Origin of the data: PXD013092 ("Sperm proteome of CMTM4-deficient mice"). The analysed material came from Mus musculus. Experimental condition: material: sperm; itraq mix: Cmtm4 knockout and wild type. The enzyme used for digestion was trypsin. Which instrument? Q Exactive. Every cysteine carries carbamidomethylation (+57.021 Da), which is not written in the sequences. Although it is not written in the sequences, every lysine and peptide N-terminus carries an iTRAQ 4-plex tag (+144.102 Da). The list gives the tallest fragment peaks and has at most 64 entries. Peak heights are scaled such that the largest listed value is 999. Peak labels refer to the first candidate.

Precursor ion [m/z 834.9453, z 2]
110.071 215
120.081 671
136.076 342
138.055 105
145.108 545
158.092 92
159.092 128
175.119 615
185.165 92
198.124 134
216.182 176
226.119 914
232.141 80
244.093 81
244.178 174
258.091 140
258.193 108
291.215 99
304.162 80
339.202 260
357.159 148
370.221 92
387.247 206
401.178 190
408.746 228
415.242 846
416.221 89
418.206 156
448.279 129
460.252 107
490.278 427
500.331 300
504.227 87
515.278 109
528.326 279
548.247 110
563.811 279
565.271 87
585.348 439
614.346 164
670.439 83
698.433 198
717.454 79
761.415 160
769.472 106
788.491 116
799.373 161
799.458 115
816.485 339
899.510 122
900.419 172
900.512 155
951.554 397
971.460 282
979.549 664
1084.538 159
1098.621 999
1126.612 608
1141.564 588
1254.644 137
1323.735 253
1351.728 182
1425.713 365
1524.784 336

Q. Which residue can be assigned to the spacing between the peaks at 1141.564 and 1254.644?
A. They sit 113.080 apart, and that matches leucine or isoleucine (L/I) (residue mass 113.084).

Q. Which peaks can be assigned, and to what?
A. 175.119 is y1 +R; 304.162 is y2 +E; 418.206 is y3 +N; 565.271 is y4 +F; 799.373 is y6 +SF; 900.419 is y7 +T; 971.460 is y8 +A; 1084.538 is y9 +L; 1141.564 is y10 +G; 1254.644 is y11 +L; 1425.713 is y13 +GN; 244.178 is b1 +V; 415.242 is b3 +GN; 528.326 is b4 +L; 585.348 is b5 +G; 698.433 is b6 +L; 769.472 is b7 +A; 158.092 is y1-NH3; 401.178 is y3-NH3; 548.247 is y4-NH3; 216.182 is a1; 387.247 is a3; 500.331 is a4; 670.439 is a6; 120.081 is imm(F); 145.108 is cleaved tag

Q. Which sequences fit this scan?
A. {"VGNLGLATSFFNER": "confident"}

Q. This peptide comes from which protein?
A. Putative ATP-dependent RNA helicase Pl10 (D1Pas1, P16381), residues 534 to 547 (shared; other genes: 2).